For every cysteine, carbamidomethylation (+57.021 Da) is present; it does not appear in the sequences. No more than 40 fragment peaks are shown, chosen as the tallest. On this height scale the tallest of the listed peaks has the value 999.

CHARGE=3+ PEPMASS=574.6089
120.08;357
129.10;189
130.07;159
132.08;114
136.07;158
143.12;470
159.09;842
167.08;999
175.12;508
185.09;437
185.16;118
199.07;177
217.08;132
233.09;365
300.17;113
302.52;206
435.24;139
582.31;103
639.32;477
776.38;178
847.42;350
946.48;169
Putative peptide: EMSEWLVAHGFPYR [confident]
Elemental formula: C80H112N20O21S; Cleavages seen: 7 of 13; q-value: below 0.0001; Neutral mass: 1720.805 Da; Order not shown by the fragments: E1-L6, P12-Y13
Labelled peaks:
120.08;357 = Imm-F
129.10;189 = unassigned
130.07;159 = unassigned
132.08;114 = unassigned
136.07;158 = Imm-Y
143.12;470 = unassigned
159.09;842 = Imm-W
167.08;999 = unassigned
175.12;508 = y1
185.09;437 = unassigned
185.16;118 = unassigned
199.07;177 = int. SE-H2O
217.08;132 = int. SE
233.09;365 = a2
300.17;113 = int. WL
302.52;206 = unassigned
435.24;139 = y3
582.31;103 = y4
639.32;477 = y5
776.38;178 = y6
847.42;350 = y7
946.48;169 = y8

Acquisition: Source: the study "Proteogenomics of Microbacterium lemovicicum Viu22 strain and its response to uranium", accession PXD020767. The biological material was derived from Microbacterium sp. LEw-1055. Sample conditions: strain: Viu22. Digestion enzyme: trypsin. Spectra were acquired on Q Exactive HF.